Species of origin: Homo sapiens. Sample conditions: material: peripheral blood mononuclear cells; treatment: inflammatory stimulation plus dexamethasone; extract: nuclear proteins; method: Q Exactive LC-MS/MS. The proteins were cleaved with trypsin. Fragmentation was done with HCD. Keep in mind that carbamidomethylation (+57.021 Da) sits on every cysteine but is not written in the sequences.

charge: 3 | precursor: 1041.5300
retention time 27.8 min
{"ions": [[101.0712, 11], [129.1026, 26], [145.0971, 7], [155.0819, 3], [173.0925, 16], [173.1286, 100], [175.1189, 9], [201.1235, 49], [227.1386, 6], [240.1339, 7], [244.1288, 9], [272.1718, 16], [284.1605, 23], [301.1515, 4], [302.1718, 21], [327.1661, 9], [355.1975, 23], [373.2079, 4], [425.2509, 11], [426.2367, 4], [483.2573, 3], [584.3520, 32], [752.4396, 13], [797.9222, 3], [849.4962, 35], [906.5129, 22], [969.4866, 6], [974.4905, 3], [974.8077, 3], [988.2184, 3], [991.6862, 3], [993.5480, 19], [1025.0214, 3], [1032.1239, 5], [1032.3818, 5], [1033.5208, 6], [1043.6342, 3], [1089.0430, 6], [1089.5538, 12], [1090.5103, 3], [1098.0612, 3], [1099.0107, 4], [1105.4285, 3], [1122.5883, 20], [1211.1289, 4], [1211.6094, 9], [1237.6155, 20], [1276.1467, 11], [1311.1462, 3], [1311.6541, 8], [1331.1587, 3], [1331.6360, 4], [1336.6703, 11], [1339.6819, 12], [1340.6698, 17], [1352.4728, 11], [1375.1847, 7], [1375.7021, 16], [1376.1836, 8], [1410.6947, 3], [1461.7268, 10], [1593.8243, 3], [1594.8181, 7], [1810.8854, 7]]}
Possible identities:
- TVTAAGAENIQ(+0.98)QKTDEKVDESGPPAPSKPR	low
- TVTAAGAEN(+0.98)IQQKTDEKVDESGPPAPSKPR	very low
- TVTAAGAENIQQKTDEKVDESGPPAPSKPR isolated at M+1	very low
- TVTAAGAENIQQ(+0.98)KTDEKVDESGPPAPSKPR	very low
Protein: Sister chromatid cohesion protein PDS5 homolog A (PDS5A, Q29RF7)
Organism: Homo sapiens
Assigned peaks (top candidate):
ion	m/z
a2	173.1286
b2	201.1235
y8	849.4962
y5	584.3520
b4-H2O	355.1975
b3-H2O	284.1605
y9	906.5129
b3	302.1718
y11	1122.5883
y12	1237.6155
y10	993.5480
y26++	1375.7021
y2	272.1718
int TA	173.0925
y7	752.4396
y20-H2O++ isotope	1089.5538
y23++	1276.1467
Imm-Q	101.0712
y13	1336.6703
y8++	425.2509
y28++	1461.7268
y22++	1211.6094
int TAA	244.1288
y1	175.1189
y24++	1311.6541
int TA-CO	145.0971
y20-H2O++	1089.0430
y19++	1033.5208
b5-H2O	426.2367
y25-NH3++	1331.6360
b4	373.2079
int TAAG	301.1515
y15	1593.8243
y20++	1098.0612
y25-H2O++	1331.1587
y19-NH3++	1025.0214
int GP	155.0819
b6-H2O	483.2573